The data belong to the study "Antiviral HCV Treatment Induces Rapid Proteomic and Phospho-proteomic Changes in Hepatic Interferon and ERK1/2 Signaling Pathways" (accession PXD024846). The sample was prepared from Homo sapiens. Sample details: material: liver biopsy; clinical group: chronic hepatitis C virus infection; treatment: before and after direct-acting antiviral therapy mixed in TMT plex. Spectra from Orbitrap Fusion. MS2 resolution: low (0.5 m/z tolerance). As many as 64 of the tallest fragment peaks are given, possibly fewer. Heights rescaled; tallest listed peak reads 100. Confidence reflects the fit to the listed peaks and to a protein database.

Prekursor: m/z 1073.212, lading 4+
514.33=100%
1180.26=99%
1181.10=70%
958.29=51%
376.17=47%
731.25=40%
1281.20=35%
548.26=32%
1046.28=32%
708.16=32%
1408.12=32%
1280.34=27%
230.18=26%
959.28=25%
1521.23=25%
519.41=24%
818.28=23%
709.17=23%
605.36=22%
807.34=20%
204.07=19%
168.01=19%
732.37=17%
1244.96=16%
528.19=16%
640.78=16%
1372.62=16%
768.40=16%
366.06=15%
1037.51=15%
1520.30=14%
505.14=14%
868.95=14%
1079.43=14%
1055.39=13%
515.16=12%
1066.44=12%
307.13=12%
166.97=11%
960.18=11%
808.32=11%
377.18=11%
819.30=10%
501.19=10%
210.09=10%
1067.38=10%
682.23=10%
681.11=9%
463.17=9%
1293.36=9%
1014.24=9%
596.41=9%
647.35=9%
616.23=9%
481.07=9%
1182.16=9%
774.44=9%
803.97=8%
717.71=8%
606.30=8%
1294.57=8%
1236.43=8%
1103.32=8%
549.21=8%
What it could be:
1. [+229.1629]-AAEDDSAS[+79.9663]PPGAAS[+79.9663]DAEPGDEERPGLQVDC[+57.0215]VVC[+57.0215]GDK[+229.1629] [good]
Molecular formula: C163[13C]8H273N45[15N]2O73P2S2 | Theoretical neutral mass: 4288.8221 Da | Explained intensity: 48% | Residues the ladder does not order: A1-E3, A7-A16, P18-G19, D20-D29, C30-V31, G34-D35
Matched peaks:
  376.17 y(1)
  377.18 y(1) M+1
  501.19 b(3)
  548.26 y(3)
  549.21 y(3) M+1
  616.23 b(4)
  640.78 y(9)^2 or b(12)-H3PO4^2
  708.16 y(4)
  731.25 b(5)
  732.37 b(5) M+1
  807.34 y(5)
  808.32 y(5) M+1
  818.28 b(6)
  819.30 b(6) M+1
  958.29 b(8)-H3PO4
  959.28 b(8)-H3PO4 M+1
  1046.28 y(27)^3 or y(28)-H3PO4^3
  1055.39 b(9)-H3PO4
  1066.44 y(7)
  1067.38 y(7) M+1
  1103.32 y(17)^2
  1180.26 y(19)^2
  1236.43 y(20)-NH3^2
  1244.96 y(20)^2
  1280.34 y(21)^2 or y(9)
  1408.12 y(24)-H3PO4^2